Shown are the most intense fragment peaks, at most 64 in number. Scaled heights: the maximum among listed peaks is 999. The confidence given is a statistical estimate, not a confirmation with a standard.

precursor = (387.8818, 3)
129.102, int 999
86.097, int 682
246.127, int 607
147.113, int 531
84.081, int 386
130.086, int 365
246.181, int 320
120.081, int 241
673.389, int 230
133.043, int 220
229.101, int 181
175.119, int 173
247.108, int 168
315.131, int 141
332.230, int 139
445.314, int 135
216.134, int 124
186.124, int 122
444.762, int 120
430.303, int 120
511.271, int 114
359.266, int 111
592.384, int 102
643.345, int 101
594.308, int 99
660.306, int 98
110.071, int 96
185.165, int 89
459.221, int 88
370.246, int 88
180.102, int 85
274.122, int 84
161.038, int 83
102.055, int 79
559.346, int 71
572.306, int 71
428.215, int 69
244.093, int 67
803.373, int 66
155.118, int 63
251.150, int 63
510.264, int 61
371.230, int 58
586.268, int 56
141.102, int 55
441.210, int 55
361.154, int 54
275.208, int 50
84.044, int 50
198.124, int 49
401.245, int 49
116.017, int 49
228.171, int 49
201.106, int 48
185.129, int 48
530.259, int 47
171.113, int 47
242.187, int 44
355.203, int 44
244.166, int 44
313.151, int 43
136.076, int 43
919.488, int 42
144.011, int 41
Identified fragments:
ion	m/z
y1+ +K	147.113
y2+ +V	246.181
y3+ +I	359.266
y4+ +A	430.303
y5+ +E	559.346
y6+ +N	673.389
y7++ +K	401.245
y8++ +S	444.762
b2+ +C(cam)L	274.122
b3+ +S	361.154
b7+	803.373
y1-H2O+	129.102
y1-NH3+	130.086
y2-H2O+	228.171
b5-NH3+	586.268
a1+	133.043
a2+	246.127
int. AI	185.129
int. SK-H2O	198.124
int. SK	216.134
int. NE	244.093
int. NEA	315.131
int. NEAI	428.215
int. SKNE	459.221
imm. E-H2O	84.044
imm. K-NH3	84.081
imm. L/I	86.097
imm. E	102.055
Best hit: C(cam)LSKNEAIVK (99%)
Modified residues: carbamidomethylation on C1
Formula: C49H88N14O16S
Calculated mass: 1160.6223 Da
Mass error: +1.1 ppm
Cleavages seen: 8 of 9
Neutral mass: 1160.624 Da
Stretches of unproven order: C1-L2

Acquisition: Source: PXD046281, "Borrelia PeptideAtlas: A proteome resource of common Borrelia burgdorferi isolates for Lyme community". Taxonomy: Borreliella burgdorferi. Recorded for this sample: run type: fraction series; strain: B31-5A4; extract: total proteome, high pH reversed-phase fractionation; fraction: fraction 13.